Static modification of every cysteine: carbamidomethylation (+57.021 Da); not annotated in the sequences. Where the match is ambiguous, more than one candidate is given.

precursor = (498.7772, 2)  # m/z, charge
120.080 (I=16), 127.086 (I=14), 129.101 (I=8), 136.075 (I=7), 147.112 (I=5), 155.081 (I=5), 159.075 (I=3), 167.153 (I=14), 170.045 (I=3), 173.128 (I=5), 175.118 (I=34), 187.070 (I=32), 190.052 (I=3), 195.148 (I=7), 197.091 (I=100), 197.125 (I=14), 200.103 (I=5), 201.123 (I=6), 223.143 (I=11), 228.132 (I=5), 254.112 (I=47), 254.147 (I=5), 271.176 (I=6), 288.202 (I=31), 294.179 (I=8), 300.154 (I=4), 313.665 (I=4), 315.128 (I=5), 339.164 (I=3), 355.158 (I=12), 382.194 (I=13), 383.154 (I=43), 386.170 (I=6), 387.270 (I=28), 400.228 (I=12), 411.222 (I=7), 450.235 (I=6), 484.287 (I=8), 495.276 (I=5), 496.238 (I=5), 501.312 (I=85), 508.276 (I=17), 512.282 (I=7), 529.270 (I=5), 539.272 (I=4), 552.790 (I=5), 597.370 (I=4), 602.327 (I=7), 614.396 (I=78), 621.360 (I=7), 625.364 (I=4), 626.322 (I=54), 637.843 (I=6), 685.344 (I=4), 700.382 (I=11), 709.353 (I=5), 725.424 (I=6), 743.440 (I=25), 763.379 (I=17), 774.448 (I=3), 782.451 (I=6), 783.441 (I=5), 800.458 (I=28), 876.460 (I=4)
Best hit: VN[-17.0265]GELNVLR
Assignment confidence: 0.75
Explained peaks: 159.075 (internal GE-CO); 175.118 (y1); 187.070 (internal GE); 197.091 (b2); 228.132 (internal LN); 254.112 (b3); 271.176 (y2-NH3); 288.202 (y2); 300.154 (internal GEL); 355.158 (a4); 383.154 (b4); 387.270 (y3); 484.287 (y4-NH3); 496.238 (b5); 501.312 (y4); 597.370 (y5-NH3); 614.396 (y5); 709.353 (b7); 725.424 (y6-H2O); 743.440 (y6); 782.451 (y7-H2O); 800.458 (y7)

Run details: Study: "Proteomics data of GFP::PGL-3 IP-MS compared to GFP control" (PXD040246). This one is from Caenorhabditis elegans. Sample details: material: embryos; treatment: heat stress (26 °C); extract: GFP-Trap immunoprecipitation. The proteins underwent trypsin digestion. Instrument: Orbitrap Exploris 480 (fragmentation by HCD).